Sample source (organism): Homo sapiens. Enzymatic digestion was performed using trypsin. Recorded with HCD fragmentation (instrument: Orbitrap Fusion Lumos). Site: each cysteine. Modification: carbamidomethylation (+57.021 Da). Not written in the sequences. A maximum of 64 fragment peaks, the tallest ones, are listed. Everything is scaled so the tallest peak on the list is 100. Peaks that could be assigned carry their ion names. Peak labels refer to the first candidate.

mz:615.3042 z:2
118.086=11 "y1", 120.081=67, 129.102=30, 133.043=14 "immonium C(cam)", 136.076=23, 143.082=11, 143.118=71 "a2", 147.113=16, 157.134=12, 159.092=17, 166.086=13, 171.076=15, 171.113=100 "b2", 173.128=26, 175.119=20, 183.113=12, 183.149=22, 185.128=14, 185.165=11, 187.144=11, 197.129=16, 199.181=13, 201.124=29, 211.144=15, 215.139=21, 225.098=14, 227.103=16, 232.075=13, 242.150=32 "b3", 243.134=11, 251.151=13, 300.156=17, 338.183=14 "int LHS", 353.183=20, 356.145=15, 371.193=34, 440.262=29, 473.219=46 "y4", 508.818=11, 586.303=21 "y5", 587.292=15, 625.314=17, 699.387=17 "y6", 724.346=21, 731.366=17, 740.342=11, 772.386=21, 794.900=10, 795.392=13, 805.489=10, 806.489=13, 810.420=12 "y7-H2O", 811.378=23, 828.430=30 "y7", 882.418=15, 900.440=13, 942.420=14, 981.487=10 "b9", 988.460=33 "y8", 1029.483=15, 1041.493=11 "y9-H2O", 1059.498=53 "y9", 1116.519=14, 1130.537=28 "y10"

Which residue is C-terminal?
Valine, V.

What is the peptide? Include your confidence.
VAACELLHSMV (99%)